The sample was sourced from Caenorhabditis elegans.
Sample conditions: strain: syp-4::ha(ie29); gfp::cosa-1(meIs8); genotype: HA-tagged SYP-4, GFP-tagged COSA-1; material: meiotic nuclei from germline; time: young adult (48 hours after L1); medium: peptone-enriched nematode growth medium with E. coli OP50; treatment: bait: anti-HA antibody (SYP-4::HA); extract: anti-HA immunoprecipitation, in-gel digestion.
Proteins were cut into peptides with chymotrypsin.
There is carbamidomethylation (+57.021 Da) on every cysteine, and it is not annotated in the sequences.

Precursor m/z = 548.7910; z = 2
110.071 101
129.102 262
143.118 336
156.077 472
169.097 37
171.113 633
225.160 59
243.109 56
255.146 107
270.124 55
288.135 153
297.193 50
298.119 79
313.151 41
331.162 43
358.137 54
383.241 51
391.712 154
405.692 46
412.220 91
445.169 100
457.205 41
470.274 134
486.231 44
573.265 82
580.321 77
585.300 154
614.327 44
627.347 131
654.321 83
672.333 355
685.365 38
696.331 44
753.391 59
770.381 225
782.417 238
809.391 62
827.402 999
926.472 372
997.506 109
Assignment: VAVGGQDSKVH [secure]
Elemental formula: C46H77N15O16; Precursor mass error: +0.2 ppm; Share of listed intensity explained: 64%; Bonds covered: 9 of 10; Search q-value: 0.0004; Protein: Actin-interacting protein 1 (unc-78, Q11176); Organism: Caenorhabditis elegans; Neutral mass: 1095.567 Da; Cleavage: one end was not made by the enzyme
Marked peaks:
m/z 156.077: y1
m/z 255.146: y2
m/z 383.241: y3
m/z 470.274: y4
m/z 585.300: y5
m/z 770.381: y7
m/z 827.402: y8
m/z 926.472: y9
m/z 997.506: y10
m/z 171.113: b2
m/z 809.391: y8-H2O
m/z 405.692: y8-NH3^2
m/z 696.331: b8-H2O
m/z 143.118: a2
m/z 243.109: int(GGQ)
m/z 313.151: int(DSK-H2O)
m/z 331.162: int(DSK)
m/z 358.137: int(GGQD)
m/z 110.071: imm H